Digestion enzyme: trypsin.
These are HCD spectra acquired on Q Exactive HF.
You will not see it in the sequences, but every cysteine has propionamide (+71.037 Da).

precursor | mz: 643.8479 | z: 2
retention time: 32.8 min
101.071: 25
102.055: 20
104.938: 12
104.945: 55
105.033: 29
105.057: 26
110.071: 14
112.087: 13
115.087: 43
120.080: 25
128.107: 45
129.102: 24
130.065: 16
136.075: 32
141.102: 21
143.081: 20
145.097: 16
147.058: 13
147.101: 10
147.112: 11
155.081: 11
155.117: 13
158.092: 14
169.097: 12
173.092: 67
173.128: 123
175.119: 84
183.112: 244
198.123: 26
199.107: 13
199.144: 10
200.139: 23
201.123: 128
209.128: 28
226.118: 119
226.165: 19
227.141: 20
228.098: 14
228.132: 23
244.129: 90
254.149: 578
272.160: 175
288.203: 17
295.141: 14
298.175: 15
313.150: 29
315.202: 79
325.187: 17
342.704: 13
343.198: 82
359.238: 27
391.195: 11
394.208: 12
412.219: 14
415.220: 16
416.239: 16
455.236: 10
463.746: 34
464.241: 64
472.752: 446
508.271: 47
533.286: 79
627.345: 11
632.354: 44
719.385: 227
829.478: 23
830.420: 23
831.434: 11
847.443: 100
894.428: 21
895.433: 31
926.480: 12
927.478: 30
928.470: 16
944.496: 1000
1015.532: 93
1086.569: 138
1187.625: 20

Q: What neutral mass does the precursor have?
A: M = (m/z − 1.00728) × 2 = 1285.681 Da.

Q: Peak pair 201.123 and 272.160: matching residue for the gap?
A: The spacing comes out at 71.037. That corresponds to alanine (A), residue mass 71.037.

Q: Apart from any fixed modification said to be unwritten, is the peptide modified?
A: No modifications to list.

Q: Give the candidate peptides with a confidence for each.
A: VTAAPQSVCALR [99%]

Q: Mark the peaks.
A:
101.07: immonium Q
112.09: immonium R-17
115.09: internal-AA-28
141.10: internal-AP-28
143.08: internal-AA
145.10: internal-TA-28
155.08: internal-TA-18
158.09: y1-17
169.10: internal-AP
173.09: internal-TA
173.13: a2
175.12: y1
183.11: b2-18
198.12: internal-PQ-28
201.12: b2
226.12: internal-PQ
244.13: internal-TAA
254.15: b3-18
272.16: b3
288.20: y2
295.14: internal-PQS-18
313.15: internal-PQS
315.20: a4
325.19: b4-18
343.20: b4
359.24: y3
412.22: internal-PQSV
415.22: y7-18^2
463.75: y8-18^2
464.24: y8-17^2
472.75: y8^2
508.27: y9^2
533.29: y4
632.35: y5
719.39: y6
830.42: y7-17
847.44: y7
926.48: y8-18
927.48: y8-17
944.50: y8
1015.53: y9
1086.57: y10
1187.63: y11